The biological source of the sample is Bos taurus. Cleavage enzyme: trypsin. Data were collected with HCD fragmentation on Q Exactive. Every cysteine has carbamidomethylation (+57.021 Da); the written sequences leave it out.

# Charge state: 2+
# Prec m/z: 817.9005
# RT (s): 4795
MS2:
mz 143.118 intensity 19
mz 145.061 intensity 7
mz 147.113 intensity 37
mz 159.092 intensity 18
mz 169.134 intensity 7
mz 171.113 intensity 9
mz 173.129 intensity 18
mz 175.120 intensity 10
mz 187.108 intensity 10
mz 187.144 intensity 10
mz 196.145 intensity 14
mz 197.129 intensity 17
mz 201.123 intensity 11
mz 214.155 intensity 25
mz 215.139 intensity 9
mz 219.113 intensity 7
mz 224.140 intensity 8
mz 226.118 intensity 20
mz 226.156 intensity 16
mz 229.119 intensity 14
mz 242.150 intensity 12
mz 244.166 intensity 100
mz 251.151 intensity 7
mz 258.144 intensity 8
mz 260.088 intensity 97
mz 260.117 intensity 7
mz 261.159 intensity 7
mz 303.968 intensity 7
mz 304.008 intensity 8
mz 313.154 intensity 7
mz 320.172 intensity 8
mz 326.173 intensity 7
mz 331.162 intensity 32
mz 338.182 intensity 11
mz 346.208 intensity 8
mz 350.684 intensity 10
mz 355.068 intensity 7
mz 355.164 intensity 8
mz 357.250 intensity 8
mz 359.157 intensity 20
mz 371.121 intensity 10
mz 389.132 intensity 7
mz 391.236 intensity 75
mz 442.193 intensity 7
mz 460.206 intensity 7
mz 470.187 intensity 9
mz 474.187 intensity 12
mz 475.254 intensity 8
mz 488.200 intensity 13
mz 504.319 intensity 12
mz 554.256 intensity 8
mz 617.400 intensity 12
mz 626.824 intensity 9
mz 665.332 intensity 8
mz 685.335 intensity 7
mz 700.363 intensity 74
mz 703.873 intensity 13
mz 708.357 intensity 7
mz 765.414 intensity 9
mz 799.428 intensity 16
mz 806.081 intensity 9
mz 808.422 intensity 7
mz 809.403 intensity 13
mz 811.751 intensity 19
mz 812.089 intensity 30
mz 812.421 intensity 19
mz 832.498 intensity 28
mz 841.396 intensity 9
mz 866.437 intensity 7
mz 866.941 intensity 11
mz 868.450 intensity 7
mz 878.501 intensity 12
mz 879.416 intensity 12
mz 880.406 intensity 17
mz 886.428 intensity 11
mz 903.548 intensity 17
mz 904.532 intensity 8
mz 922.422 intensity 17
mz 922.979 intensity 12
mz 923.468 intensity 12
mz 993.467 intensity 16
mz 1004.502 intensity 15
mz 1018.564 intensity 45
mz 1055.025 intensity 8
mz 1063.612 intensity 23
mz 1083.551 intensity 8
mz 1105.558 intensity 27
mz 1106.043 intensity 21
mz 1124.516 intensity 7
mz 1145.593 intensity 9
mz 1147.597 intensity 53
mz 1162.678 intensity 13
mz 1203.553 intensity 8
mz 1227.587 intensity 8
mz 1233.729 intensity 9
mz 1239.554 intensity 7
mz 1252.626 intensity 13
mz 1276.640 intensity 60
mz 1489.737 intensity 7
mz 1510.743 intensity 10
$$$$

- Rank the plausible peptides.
  - SGDVEEDASQLIFPK - 0.99

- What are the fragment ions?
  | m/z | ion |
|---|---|
| 244.17 | y2 |
| 260.09 | b3 |
| 391.24 | y3 |
| 1276.64 | y11 |
| 1147.60 | y10 |
| 1018.56 | y9 |
| 147.11 | y1 |
| 331.16 | a4 |
| 832.50 | y7 |
| 359.16 | b4 |
| 226.16 | y2-H2O |
| 488.20 | b5 |
| 617.40 | y5 |
| 504.32 | y4 |
| 470.19 | b5-H2O |
| 145.06 | b2 |
| 460.21 | a5 |
Likely co-fragmented peptide: QLTTYLTDRVDAFQVPQEAQK (3+), giving b2 242.15, y3 346.21, y4 475.25, y6 700.36, y7 799.43, y10 1145.59